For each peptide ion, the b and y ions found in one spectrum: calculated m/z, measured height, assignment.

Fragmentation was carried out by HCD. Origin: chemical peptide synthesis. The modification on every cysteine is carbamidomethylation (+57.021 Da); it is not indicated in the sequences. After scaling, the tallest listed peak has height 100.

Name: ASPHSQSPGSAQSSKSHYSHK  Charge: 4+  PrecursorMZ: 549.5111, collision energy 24
159.076 26 b2
348.159 22 b7 2+
425.196 12 b9 2+
500.911 95 y14 3+
529.922 9 y15 3+
530.762 23 y9 2+
594.791 22 y10 2+
630.310 17 y11 2+
673.826 16 y12 2+
679.656 100 y19 3+
695.311 39 b7
702.337 41 y13 2+
708.667 14 y20 3+
750.863 76 y14 2+
794.379 13 y15 2+
849.385 8 b9

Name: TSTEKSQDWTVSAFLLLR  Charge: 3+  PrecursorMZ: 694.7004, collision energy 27
175.119 20 y1
288.203 13 y2
401.287 10 y3
514.371 19 y4
532.238 12 b9 2+
582.762 16 b10 2+
634.304 10 b6
661.440 44 y5
675.812 7 b12 2+
732.477 38 y6
762.363 8 b7
819.509 100 y7
877.390 11 b8
918.577 23 y8
947.507 18 y16 2+
1019.625 16 y9
1063.469 12 b9
1164.517 8 b10

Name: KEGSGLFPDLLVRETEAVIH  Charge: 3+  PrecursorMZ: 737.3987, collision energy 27
156.077 100 y1
258.145 2 b2
269.161 22 y2
315.166 3 b3
402.198 2 b4
439.266 3 y4
572.304 5 b6
640.372 17 y11 2+
719.372 9 b7
746.412 9 y13 2+
819.946 11 y14 2+
876.488 3 y15 2+
886.465 6 b16 2+
904.999 8 y16 2+
921.983 14 b17 2+
931.452 9 b9
971.518 37 b18 2+
977.026 19 y18 2+
1028.060 46 b19 2+
1041.547 20 y19 2+
1044.536 3 b10

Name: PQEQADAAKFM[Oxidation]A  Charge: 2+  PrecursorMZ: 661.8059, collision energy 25
226.119 100 b2
237.090 25 y2
355.161 49 b3
384.159 40 y3
470.230 1 b9 2+
483.220 34 b4
512.254 33 y4
543.764 18 b10 2+
549.250 1 y10 2+
554.257 27 b5
583.291 26 y5
613.280 23 y11 2+
617.282 53 b11 2+
654.328 43 y6
669.284 38 b6
740.321 15 b7
769.355 41 y7
811.358 27 b8
840.392 46 y8
939.453 25 b9
968.451 28 y9
1086.521 16 b10
1097.493 84 y10
1225.552 6 y11

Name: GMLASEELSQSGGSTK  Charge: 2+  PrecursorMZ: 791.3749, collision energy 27
147.113 4 y1
189.069 38 b2
248.160 7 y2
302.153 70 b3
335.193 6 y3
373.190 22 b4
392.214 8 y4
449.235 16 y5
460.222 8 b5
536.267 33 y6
589.265 6 b6
605.283 4 y12 2+
640.802 5 y13 2+
664.326 21 y7
697.344 11 y14 2+
718.308 10 b7
751.358 85 y8
831.392 9 b8
864.442 48 y9
918.424 4 b9
993.485 50 y10
1046.482 1 b10
1122.527 39 y11
1133.514 2 b11
1209.559 100 y12
1280.596 53 y13
1393.681 8 y14

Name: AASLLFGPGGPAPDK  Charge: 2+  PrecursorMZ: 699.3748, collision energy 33
143.081 9 b2
147.113 5 y1
230.114 27 b3
262.140 5 y2
343.198 20 b4
359.193 38 y3
369.693 4 y8 2+
398.203 1 y9 2+
430.230 2 y4
456.282 11 b5
471.738 2 y10 2+
527.282 10 y5
528.280 3 y11 2+
584.304 17 y6
603.350 1 b6
641.325 7 y7
660.372 1 b7
738.378 48 y8
795.400 89 y9
942.468 100 y10
968.520 1 b11
1039.557 1 b12
1055.552 36 y11
1168.636 4 y12
1255.668 4 y13

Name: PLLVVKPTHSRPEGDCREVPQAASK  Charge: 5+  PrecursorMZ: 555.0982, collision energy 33
147.113 16 y1
211.144 37 b2
234.145 19 y2
305.182 4 y3
324.228 25 b3
376.219 4 y4
423.297 16 b4
485.621 3 b13 3+
522.365 5 b5
542.970 7 b15 3+
573.290 79 y10 2+
596.288 5 y16 3+
601.330 9 y6
641.974 11 y17 3+
659.314 5 y12 2+
675.657 10 y18 3+
708.008 100 y19 3+
750.706 26 y20 3+
772.362 6 y14 2+
783.729 25 y21 3+
799.422 7 b21 3+
816.752 6 y22 3+
1061.508 11 y19 2+

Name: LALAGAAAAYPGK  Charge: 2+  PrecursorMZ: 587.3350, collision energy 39
147.113 12 y1
185.128 66 b2
204.134 14 y2
298.213 16 b3
301.187 100 y3
369.250 1 b4
464.250 22 y4
497.308 1 b6
535.287 6 y5
568.345 1 b7
606.325 7 y6
677.362 7 y7
748.399 3 y8
805.420 11 y9
876.457 8 y10
989.541 2 y11
1060.579 1 y12